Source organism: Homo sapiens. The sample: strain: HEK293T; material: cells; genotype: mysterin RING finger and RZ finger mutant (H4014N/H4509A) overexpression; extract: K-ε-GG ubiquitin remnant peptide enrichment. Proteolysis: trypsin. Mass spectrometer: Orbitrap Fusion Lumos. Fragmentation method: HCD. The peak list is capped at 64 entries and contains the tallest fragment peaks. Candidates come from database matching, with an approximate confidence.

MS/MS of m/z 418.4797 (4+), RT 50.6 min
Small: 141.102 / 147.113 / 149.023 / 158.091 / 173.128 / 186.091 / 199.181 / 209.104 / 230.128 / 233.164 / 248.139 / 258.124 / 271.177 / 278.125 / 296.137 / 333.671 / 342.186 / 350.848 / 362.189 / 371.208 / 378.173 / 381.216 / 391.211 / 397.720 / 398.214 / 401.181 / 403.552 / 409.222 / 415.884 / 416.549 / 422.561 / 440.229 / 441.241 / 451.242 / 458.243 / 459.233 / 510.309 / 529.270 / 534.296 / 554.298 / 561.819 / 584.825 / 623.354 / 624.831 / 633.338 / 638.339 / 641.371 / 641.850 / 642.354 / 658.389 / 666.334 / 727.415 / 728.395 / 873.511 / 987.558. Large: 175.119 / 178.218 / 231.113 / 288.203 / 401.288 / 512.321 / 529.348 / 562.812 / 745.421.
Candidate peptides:
  QFLSAHK[+114.0429]SEQLLR: 0.99
PTMs: a diglycine remnant of ubiquitin on K7
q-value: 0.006
Protein match: E3 ubiquitin-protein ligase RNF213 (RNF213, Q63HN8)
Taxon: Homo sapiens
Neutral mass: 1669.890 Da
Peptide ends: one end was not made by the enzyme
Explained peaks: 158.091 (y(1)-17); 175.119 (y(1)); 209.104 (int(AH)); 248.139 (a(2)); 258.124 (b(2)-18); 271.177 (y(2)-17); 278.125 (int(SAH-18)); 288.203 (y(2)); 296.137 (int(SAH)); 333.671 (b(6)-18^2+); 371.208 (b(3)-18); 401.288 (y(3)); 409.222 (int(LSAH)); 451.242 (int(AHK[+114.0429])); 458.243 (b(4)-18); 512.321 (y(4)-17); 529.348 (y(4)); 554.298 (y(8)-17^2+); 562.812 (y(8)^2+); 633.338 (y(10)-17^2+); 641.850 (y(10)^2+); 658.389 (y(5)); 666.334 (b(6)-18); 727.415 (y(6)-18); 728.395 (y(6)-17); 745.421 (y(6)); 987.558 (y(7))